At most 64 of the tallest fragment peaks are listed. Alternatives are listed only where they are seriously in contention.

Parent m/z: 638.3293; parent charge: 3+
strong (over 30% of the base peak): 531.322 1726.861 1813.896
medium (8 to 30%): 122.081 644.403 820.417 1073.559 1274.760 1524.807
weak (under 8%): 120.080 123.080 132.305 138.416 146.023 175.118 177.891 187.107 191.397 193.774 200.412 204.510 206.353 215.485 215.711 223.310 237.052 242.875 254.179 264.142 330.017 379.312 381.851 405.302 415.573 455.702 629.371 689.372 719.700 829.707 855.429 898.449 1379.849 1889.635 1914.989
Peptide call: VSSDFVDAALNGAIGVISR with a sodium ion in place of a proton (+21.982 Da) (unlocalised)
Reliability: uncertain
Interpreted peaks: 175.118 is y1, 531.322 is y5, 644.403 is y6, 689.372 is y14++, 1524.807 is y15, 820.417 is y16++, 1726.861 is y17, 1813.896 is y18, 187.107 is b2, 855.429 is y17-NH3++, 898.449 is y18-H2O++, 120.080 is imm. F

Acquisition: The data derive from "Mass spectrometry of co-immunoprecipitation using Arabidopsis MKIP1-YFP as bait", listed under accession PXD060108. The sample material stems from Arabidopsis thaliana. Experimental condition: strain: Col-0; extract: anti-YFP co-immunoprecipitate. Digested with trypsin. Note that the instrument was Q Exactive. Processing: isotope clusters collapsed and converted to charge 1; other peaks left as measured.